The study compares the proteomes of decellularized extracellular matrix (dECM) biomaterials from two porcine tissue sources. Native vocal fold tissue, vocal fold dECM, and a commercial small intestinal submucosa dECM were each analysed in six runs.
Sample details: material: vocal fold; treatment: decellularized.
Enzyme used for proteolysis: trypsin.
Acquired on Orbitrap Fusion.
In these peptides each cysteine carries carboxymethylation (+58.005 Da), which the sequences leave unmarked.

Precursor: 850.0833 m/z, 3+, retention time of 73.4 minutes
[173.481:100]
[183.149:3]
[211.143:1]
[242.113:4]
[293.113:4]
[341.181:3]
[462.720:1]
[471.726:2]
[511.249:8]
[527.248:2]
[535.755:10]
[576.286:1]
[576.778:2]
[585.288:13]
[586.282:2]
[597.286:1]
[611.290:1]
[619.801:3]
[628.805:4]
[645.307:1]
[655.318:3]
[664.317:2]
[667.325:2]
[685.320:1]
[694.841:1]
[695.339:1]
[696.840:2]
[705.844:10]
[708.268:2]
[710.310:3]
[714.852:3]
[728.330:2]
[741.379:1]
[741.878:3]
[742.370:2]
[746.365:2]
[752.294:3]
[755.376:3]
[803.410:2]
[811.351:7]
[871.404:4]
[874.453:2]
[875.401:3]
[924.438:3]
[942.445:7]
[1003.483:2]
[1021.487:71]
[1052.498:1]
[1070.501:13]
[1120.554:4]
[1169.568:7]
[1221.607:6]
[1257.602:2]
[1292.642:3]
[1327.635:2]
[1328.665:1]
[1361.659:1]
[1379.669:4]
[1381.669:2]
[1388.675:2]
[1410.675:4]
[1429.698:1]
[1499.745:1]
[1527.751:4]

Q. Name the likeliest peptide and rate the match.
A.
#1 ETSRPNWAQVSATVPITSCSVEK - firm, 99%

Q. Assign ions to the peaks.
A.
183.149  int(PI-CO)
211.143  int(PI)
462.720  y8++
471.726  b8++
511.249  y9++
527.248  b9-NH3++
535.755  b9++
576.286  b10-H2O++
576.778  b10-NH3++
585.288  b10++
619.801  b11-H2O++
628.805  b11++
655.318  b12-H2O++
664.317  b12++
667.325  b6-H2O
685.320  b6
705.844  b13-H2O++
710.310  y6
714.852  b13++
755.376  b14-H2O++
811.351  y7
871.404  b7
924.438  y8
942.445  b8
1003.483  y9-H2O
1021.487  y9
1052.498  b9-H2O
1070.501  b9
1120.554  y10
1169.568  b10
1221.607  y11
1292.642  y12
1327.635  b12
1361.659  y13-H2O
1379.669  y13
1410.675  b13-H2O
1527.751  b14